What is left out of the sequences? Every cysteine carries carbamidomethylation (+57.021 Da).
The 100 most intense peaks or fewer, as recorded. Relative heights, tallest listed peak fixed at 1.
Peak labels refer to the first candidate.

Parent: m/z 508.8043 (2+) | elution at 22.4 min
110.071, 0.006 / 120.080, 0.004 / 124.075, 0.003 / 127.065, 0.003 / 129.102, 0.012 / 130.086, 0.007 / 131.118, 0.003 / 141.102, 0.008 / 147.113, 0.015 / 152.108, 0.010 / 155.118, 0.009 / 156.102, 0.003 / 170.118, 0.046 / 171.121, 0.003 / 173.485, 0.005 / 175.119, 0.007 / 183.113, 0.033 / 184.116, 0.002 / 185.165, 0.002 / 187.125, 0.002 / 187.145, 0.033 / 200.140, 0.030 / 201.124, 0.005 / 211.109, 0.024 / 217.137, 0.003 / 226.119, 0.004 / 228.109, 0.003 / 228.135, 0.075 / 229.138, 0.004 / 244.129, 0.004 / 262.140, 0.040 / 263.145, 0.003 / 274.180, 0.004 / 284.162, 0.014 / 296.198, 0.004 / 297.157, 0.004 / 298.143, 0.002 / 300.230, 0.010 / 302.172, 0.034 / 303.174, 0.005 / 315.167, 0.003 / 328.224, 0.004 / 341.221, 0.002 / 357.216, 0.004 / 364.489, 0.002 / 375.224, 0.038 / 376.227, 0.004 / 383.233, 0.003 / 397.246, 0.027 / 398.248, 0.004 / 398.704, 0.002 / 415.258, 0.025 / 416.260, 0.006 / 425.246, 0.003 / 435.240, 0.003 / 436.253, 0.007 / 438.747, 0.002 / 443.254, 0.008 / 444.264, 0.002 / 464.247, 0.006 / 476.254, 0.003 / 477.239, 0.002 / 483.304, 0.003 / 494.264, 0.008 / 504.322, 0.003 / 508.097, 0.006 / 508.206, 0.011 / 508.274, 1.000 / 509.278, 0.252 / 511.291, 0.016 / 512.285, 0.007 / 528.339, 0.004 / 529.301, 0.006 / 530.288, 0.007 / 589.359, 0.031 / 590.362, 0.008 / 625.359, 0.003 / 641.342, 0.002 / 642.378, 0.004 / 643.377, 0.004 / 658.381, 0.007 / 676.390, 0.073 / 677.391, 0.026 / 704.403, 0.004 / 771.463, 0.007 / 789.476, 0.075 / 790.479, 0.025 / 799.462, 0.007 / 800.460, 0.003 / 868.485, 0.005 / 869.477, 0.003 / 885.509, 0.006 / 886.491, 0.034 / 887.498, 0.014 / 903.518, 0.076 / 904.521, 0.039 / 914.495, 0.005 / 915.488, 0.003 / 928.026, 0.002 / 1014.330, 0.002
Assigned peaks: y1+ 147.113, y2+ 262.140, y3+ 375.224, y4+ 589.359, y5+ 676.390, y6+ 789.476, y7+ 903.518, b2+ 228.135, b3+ 341.221, b5+ 642.378, y1-H2O+ 129.102, y1-NH3+ 130.086, y2-H2O+ 244.129, y3-H2O+ 357.216, y5-H2O+ 658.381, y6-H2O+ 771.463, y7-H2O+ 885.509, y7-NH3+ 886.491, y7-H2O++ 443.254, b2-NH3+ 211.109, b5-NH3+ 625.359, a2+ 200.140, internal-LS-H2O 183.113, internal-LS 201.124, internal-SK[hydroxyisobutyryl]-CO 274.180, internal-SK[hydroxyisobutyryl]-H2O 284.162, internal-NLS-H2O 297.157, internal-K[hydroxyisobutyryl]I-CO 300.230, internal-SK[hydroxyisobutyryl] 302.172, internal-NLS 315.167, internal-K[hydroxyisobutyryl]I 328.224, internal-LSK[hydroxyisobutyryl]-H2O 397.246, internal-LSK[hydroxyisobutyryl] 415.258, internal-LSK[hydroxyisobutyryl]I 528.339, internal-NLSK[hydroxyisobutyryl] 529.301, internal-SK[hydroxyisobutyryl]ID 530.288, internal-LS-H2O iso1 184.116, b2+ iso1 229.138, y2+ iso1 263.145, internal-SK[hydroxyisobutyryl] iso1 303.174, y3+ iso1 376.227, internal-LSK[hydroxyisobutyryl]-H2O iso1 398.248, internal-LSK[hydroxyisobutyryl] iso1 416.260, y4+ iso1 590.362, y5+ iso1 677.391, y6+ iso1 790.479, y7-NH3+ iso1 887.498, y7+ iso1 904.521
Candidate: INLSK[hydroxyisobutyryl]IDK (strong, 90%)
Mods: hydroxyisobutyrylation on K5
Precursor error: +2.6 ppm
Explained intensity: 37%
Bonds covered: 7 of 7
Measured neutral mass: 1015.594 Da
Order not shown by the fragments: none

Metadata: The sample analysed here came from Mus musculus. Peptides were produced with trypsin as the protease. Instrument: Q Exactive Plus (fragmentation by HCD).